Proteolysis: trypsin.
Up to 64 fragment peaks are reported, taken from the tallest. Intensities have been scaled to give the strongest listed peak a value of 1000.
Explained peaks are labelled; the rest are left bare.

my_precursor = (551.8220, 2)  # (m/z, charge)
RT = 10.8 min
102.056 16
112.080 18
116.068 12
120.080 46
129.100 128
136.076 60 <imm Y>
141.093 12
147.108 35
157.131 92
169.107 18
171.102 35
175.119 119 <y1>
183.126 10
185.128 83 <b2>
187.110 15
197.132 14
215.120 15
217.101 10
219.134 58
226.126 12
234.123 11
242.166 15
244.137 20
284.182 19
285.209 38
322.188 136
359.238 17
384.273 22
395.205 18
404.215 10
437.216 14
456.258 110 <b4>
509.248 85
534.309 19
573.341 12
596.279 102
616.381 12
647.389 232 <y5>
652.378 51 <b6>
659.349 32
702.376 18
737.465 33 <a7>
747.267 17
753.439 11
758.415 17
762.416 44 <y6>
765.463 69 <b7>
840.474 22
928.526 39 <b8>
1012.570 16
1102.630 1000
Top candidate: ALRDPVIYR
Confidence: secure, 99%
Alternative assignments: none
Error: -0.0 ppm
Intensity explained: 27%
Cleavages seen: 6 of 8
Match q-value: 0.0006